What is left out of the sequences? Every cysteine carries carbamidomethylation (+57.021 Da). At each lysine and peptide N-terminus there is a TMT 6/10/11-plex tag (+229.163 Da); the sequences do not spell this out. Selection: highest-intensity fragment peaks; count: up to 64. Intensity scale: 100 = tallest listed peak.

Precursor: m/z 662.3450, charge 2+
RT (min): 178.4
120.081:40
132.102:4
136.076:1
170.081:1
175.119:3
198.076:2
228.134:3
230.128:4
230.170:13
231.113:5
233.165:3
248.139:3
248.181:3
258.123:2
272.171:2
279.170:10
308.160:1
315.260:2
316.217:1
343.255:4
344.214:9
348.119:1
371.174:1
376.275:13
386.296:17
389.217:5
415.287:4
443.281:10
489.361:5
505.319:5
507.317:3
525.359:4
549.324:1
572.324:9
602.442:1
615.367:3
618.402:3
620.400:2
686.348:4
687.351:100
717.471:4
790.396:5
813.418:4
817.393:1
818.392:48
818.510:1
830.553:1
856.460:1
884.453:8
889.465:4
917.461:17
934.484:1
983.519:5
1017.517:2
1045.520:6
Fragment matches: [(687.351, "b4"), (818.392, "b5"), (120.081, "immonium F"), (917.461, "b6"), (230.170, "whole tag"), (443.281, "b2"), (279.170, "y2"), (572.324, "b3"), (344.214, "b1"), (1045.520, "b7"), (389.217, "y3-H2O"), (790.396, "a5"), (889.465, "a6"), (132.102, "y1"), (415.287, "a2"), (228.134, "internal VQ"), (1017.517, "a7"), (316.217, "a1")]
Likeliest peptide: NVEDMVQFI, probability 0.99
Elemental formula: C56[13C]4H95N12[15N]O18S | Calculated monoisotopic mass: 1322.6743 Da | Error: +0.8 ppm | Intensity explained: 70% | Bond coverage: 8 of 8 | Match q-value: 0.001 | Organism: Homo sapiens | Peptide ends: one end was not made by the enzyme | Stretches of unproven order: none

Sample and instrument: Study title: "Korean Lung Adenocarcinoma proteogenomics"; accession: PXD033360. Sample species: Homo sapiens. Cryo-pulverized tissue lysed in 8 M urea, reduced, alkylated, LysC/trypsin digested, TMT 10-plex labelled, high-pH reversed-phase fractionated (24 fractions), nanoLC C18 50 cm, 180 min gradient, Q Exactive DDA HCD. Experimental condition: material: lung tissue; clinical group: never-smoker lung adenocarcinoma without EGFR or ALK alteration; extract: tryptic peptides, high-pH reversed-phase fraction, global proteome; fraction: 12. The digesting enzyme was trypsin. Measured on Q Exactive (HCD).